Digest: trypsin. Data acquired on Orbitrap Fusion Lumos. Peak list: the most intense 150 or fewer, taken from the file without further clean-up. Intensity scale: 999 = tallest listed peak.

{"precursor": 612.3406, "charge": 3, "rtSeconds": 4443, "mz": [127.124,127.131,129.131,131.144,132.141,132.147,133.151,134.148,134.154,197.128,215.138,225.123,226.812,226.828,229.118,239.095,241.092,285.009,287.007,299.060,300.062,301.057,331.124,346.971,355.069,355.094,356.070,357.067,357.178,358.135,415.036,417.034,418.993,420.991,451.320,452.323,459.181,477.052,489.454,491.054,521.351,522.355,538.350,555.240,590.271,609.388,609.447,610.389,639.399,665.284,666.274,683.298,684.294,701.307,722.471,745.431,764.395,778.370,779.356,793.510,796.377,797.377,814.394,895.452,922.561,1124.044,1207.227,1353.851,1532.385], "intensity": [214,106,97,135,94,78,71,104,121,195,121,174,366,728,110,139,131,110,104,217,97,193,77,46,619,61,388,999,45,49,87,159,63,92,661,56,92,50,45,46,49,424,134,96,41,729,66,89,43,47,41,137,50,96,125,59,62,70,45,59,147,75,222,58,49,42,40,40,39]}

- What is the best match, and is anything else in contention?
  (+42.01)-SLTNDQIVEALSAK(+304.21)
Reliability: 0.99
Runners-up: none found

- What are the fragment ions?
  451.320 y1, 522.355 y2, 609.388 y3, 722.471 y4, 793.510 y5, 701.307 b6, 814.394 b7, 225.123 b2-H2O, 555.240 b5-H2O, 683.298 b6-H2O, 796.377 b7-H2O, 895.452 b8-H2O, 215.138 a2, 331.124 internal TND, 357.178 internal DQI, 358.135 internal NDQ, 459.181 internal TNDQ, 127.124 reporter ion, 127.131 reporter ion, 129.131 reporter ion, 131.144 reporter ion, 132.141 reporter ion, 132.147 reporter ion, 133.151 reporter ion, 134.148 reporter ion, 134.154 reporter ion, 452.323 y1 13C, 610.389 y3 13C, 797.377 b7-H2O 13C

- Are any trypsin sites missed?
  No, none.